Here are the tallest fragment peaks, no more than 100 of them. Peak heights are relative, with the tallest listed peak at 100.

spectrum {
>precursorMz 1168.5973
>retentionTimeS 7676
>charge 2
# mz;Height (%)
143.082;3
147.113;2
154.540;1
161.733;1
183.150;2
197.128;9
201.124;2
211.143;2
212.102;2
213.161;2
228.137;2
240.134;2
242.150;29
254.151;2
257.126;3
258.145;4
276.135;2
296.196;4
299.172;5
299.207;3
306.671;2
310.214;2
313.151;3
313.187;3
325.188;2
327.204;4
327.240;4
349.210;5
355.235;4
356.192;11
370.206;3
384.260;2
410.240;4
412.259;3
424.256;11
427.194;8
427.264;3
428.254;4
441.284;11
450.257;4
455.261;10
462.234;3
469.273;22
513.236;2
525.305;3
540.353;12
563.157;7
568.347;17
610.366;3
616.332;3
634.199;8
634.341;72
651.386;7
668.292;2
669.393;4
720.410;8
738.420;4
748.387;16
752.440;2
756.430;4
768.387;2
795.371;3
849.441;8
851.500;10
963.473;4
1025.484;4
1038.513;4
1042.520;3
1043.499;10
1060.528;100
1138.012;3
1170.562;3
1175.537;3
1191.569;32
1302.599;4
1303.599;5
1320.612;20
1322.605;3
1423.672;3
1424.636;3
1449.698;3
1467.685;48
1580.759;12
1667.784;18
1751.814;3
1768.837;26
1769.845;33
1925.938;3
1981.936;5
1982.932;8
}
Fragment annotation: 147.113 y1 +K, 349.210 y3 +TT, 450.257 y4 +T, 634.341 y6 +PS, 748.387 y7 +N, 849.441 y8 +T, 963.473 y9 +N, 1060.528 y10 +P, 1191.569 y11 +M, 1320.612 y12 +E, 1467.685 y13 +F, 1580.759 y14 +I, 1667.784 y15 +S, 1768.837 y16 +T, 1981.936 y19 +GGV, 143.082 b2 +AA, 242.150 b3 +V, 355.235 b4 +L, 412.259 b5 +G, 469.273 b6 +G, 568.347 b7 +V, 669.393 b8 +T, 756.430 b9 +S, 616.332 y6-H2O, 1042.520 y10-H2O, 1043.499 y10-NH3, 1302.599 y12-H2O, 1303.599 y12-NH3, 1751.814 y16-NH3, 651.386 b8-H2O, 738.420 b9-H2O, 851.500 b10-H2O, 327.240 a4, 384.260 a5, 441.284 a6, 540.353 a7, 201.124 internal-VT, 212.102 internal-PN, 213.161 internal-VL, 240.134 internal-GVT-H2O, 258.145 internal-GVT, 313.151 internal-PNT, 327.204 internal-VLGG, 427.194 internal-PNTN, 1769.845 y16 M+1, 1982.932 y19 M+1
First choice: AAVLGGVTSIFEMPNTNPSTTTK
Estimated confidence: confident, 99%
Calculated monoisotopic mass: 2335.1730 Da | Precursor mass error: +3.0 ppm | Share of listed intensity explained: 78% | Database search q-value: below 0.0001 | Protein match: Dihydroorotase (B9G79_05850, A0A1Z3N6M5) | Location: 89-111 | Organism: Bdellovibrio bacteriovorus | Stretches of unproven order: P18-S19

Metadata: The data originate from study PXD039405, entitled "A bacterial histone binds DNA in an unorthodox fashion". Sample details: organism: Bdellovibrio bacteriovorus; material: cells; extract: whole cell extract; method: Q Exactive, HCD, 120 min gradient. The enzyme used for digestion was trypsin. Fragmentation = HCD.